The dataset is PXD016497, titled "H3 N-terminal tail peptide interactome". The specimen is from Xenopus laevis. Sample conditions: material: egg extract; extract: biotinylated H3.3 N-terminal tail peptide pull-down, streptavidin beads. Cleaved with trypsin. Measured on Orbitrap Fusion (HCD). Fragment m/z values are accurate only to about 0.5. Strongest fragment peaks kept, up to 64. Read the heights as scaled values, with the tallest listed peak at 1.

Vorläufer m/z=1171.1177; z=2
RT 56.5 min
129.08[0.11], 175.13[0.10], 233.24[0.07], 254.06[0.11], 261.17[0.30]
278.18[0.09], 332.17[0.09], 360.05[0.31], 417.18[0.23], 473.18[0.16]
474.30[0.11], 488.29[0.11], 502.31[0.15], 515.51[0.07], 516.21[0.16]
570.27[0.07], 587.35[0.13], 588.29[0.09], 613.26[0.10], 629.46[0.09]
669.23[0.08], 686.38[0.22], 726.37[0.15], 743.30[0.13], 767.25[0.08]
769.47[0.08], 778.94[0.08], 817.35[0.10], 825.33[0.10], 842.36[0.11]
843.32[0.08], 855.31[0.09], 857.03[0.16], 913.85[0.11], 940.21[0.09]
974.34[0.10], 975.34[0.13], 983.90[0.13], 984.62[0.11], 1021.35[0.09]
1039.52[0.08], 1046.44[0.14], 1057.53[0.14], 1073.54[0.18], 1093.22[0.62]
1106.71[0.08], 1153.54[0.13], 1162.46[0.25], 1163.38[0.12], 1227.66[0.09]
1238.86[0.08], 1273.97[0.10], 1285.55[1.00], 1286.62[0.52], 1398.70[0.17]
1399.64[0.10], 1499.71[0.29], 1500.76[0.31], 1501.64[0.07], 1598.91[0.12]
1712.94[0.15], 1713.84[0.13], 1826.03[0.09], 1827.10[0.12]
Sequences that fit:
#1 GVPYVINVTLPDEKQNYVHR - 0.99
PTMs: none
Monoisotopic mass: 2340.2226 Da
Error: -0.8 ppm
Matched intensity: 56%
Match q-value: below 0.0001
From protein: ATP-dependent RNA helicase DDX1 (ddx1, A2VD92)
Residues: 583-602
Order taken from the database: G1-V2, E13-H19
Interpreted peaks:
129.08[0.11] <a(2)>, 175.13[0.10] <y(1)>, 233.24[0.07] <?>, 254.06[0.11] <b(3)>, 261.17[0.30] <?>
278.18[0.09] <?>, 332.17[0.09] <?>, 360.05[0.31] <?>, 417.18[0.23] <b(4)>, 473.18[0.16] <?>
474.30[0.11] <?>, 488.29[0.11] <a(5)>, 502.31[0.15] <?>, 515.51[0.07] <?>, 516.21[0.16] <b(5)>
570.27[0.07] <?>, 587.35[0.13] <?>, 588.29[0.09] <?>, 613.26[0.10] <?>, 629.46[0.09] <b(6)>
669.23[0.08] <?>, 686.38[0.22] <?>, 726.37[0.15] <b(7)-NH3>, 743.30[0.13] <b(7)>, 767.25[0.08] <?>
769.47[0.08] <?>, 778.94[0.08] <?>, 817.35[0.10] <?>, 825.33[0.10] <b(8)-NH3>, 842.36[0.11] <b(8)>
843.32[0.08] <?>, 855.31[0.09] <?>, 857.03[0.16] <y(14)^2>, 913.85[0.11] <?>, 940.21[0.09] <?>
974.34[0.10] <?>, 975.34[0.13] <?>, 983.90[0.13] <?>, 984.62[0.11] <?>, 1021.35[0.09] <?>
1039.52[0.08] <b(10)-NH3>, 1046.44[0.14] <?>, 1057.53[0.14] <?>, 1073.54[0.18] <y(8)>, 1093.22[0.62] <y(18)^2>
1106.71[0.08] <?>, 1153.54[0.13] <b(11)>, 1162.46[0.25] <?>, 1163.38[0.12] <?>, 1227.66[0.09] <?>
1238.86[0.08] <?>, 1273.97[0.10] <?>, 1285.55[1.00] <y(10)>, 1286.62[0.52] <y(10)+i>, 1398.70[0.17] <y(11)>
1399.64[0.10] <y(11)+i>, 1499.71[0.29] <y(12)>, 1500.76[0.31] <y(12)+i>, 1501.64[0.07] <?>, 1598.91[0.12] <y(13)>
1712.94[0.15] <y(14)>, 1713.84[0.13] <y(14)+i>, 1826.03[0.09] <y(15)>, 1827.10[0.12] <y(15)+i>